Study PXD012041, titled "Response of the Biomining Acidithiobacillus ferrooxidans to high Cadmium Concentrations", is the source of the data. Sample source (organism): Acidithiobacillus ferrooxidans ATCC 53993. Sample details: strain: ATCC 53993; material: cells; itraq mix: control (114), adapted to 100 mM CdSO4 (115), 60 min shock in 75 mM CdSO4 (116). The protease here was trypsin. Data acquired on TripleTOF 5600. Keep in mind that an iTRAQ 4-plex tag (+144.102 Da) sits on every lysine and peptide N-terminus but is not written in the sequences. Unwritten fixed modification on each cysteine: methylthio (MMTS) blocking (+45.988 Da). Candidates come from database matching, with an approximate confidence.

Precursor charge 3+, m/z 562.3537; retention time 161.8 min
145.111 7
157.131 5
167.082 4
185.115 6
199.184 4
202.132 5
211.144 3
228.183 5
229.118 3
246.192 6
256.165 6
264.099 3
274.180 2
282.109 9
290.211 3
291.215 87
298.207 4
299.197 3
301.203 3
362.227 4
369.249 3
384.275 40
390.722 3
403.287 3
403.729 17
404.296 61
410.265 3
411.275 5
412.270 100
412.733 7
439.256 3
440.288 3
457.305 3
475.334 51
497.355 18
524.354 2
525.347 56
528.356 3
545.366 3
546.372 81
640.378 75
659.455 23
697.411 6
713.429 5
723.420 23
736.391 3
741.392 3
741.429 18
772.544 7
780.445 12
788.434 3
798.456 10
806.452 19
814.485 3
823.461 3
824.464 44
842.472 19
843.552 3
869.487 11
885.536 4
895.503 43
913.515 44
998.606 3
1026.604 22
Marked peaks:
291.22 y1+
404.30 y2+
475.33 y3+
546.37 y4+
659.46 y5+
772.54 y6+
202.13 b1+
412.27 b3+
525.35 b4+
640.38 b5+
741.43 b6+
842.47 b7+
913.52 b8+
1026.60 b9+
723.42 b6-H2O+
824.46 b7-H2O+
895.50 b8-H2O+
384.28 a3+
497.36 a4+
713.43 a6+
998.61 a9+
211.14 int. PL
229.12 int. ID
256.17 int. IAA
369.25 int. ALIA
439.26 int. PLID
145.11 tag ion
Suggested sequence: GPLIDTTALIAALK
Probability: 99%
Chemical formula: C72[13C]6H137N17[15N]2O21 | Theoretical neutral mass: 1684.0378 Da | Error: +0.8 ppm | Cleavages seen: 12 of 13 | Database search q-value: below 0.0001 | Protein: 2-hydroxyacid dehydrogenase (DN052_12005, A0A2W1K2T7) | Location: 234-247 | Neutral mass: 1684.039 Da